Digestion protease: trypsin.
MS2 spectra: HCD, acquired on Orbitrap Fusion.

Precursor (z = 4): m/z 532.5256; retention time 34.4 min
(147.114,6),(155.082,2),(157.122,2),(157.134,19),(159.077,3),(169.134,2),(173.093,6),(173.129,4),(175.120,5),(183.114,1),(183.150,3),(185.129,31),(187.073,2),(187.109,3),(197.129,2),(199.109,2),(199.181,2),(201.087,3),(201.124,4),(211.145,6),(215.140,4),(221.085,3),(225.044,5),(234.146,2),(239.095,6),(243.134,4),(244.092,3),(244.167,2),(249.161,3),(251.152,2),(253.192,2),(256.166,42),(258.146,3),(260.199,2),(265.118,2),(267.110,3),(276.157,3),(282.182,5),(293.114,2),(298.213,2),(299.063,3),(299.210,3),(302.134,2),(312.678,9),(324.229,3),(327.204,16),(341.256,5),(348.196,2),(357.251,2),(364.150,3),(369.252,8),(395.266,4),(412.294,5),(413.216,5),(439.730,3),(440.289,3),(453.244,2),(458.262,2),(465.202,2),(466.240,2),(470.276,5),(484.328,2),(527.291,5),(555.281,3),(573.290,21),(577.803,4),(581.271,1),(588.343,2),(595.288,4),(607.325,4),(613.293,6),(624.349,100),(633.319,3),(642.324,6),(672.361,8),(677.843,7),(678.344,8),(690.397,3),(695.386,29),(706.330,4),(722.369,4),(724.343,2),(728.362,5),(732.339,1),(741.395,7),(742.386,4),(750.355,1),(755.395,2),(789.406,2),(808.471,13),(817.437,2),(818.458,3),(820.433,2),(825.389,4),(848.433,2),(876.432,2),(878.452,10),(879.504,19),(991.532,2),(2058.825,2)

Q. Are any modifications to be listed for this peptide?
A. No, there is none to report.

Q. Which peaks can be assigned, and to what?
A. b5 573.290 | y7 878.452 | y11^2 M+1 678.344 | b6 672.361 | y6 741.395 | y11^2 677.843 | y5 613.293 | y1 147.114 | y10^2 642.324 | y12^2 728.362 | y3 413.216 | y5-H2O 595.288 | y9^2 577.803 | y7^2 439.730 | y10-H2O^2 633.319 | y2 276.157 | b5-H2O 555.281 | y2-H2O 258.146 | b2-NH3 199.109 | b4 458.262 | y8 991.532 | b7-H2O 755.395

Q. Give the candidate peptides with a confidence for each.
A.
#1 KSLEDVTAEYIHKAEHEK | 99%

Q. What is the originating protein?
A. Ankycorbin (RAI14, Q9P0K7), residues 666 to 683.

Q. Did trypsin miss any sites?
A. Count: 2. Location: after K1 and K13.